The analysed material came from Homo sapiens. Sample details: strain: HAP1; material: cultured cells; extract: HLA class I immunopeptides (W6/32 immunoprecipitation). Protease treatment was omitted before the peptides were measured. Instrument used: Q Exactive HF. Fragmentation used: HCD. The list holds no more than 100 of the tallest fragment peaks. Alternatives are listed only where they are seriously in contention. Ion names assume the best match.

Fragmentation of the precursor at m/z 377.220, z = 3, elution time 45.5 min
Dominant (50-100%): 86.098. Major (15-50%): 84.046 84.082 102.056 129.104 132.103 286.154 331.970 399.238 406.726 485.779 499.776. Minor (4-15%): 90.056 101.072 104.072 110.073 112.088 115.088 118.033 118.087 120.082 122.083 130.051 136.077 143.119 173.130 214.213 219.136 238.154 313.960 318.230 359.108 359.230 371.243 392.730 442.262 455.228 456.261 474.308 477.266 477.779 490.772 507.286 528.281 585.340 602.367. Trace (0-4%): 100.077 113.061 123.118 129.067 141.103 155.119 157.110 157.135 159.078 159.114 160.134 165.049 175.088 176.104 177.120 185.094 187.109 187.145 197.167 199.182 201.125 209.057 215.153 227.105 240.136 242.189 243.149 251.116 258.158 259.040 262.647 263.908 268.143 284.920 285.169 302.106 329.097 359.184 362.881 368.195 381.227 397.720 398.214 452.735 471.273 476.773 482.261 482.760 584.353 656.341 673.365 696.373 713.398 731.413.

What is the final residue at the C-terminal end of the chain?
L/I, that is, leucine or isoleucine.

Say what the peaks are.
  132.103 y1 +L
  219.136 y2 +S
  474.308 y4 +RV
  602.367 y5 +Q
  731.413 y6 +E
  286.154 b2 +RE
  399.238 b3 +L
  528.281 b4 +E
  656.341 b5 +Q
  406.726 b6²⁺ +R
  456.261 b7²⁺ +V
  499.776 b8²⁺ +S
  201.125 y2-H2O
  584.353 y5-H2O
  585.340 y5-NH3
  713.398 y6-H2O
  268.143 b2-H2O
  381.227 b3-H2O
  397.720 b6-H2O²⁺
  398.214 b6-NH3²⁺
  490.772 b8-H2O²⁺
  258.158 a2
  371.243 a3
  159.114 internal-VS-CO
  187.109 internal-VS
  285.169 internal-QR
  471.273 internal-QRVS
  84.046 imm E-H2O
  86.098 imm L/I
  101.072 imm Q
  102.056 imm E
  112.088 imm R-NH3

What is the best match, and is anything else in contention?
RELEQRVSL
Chance of being right: 99%

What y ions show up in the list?
y1, y2, y4, y5 and y6.

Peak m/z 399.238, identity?
The signal at m/z 399.238 is annotated b3: the first 3 residues (REL), charge 1+.

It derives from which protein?
Serine/threonine-protein kinase TAO1 (TAOK1, Q7L7X3), residues 832 to 840.

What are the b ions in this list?
b2, b3, b4, b5, b6, b7 and b8.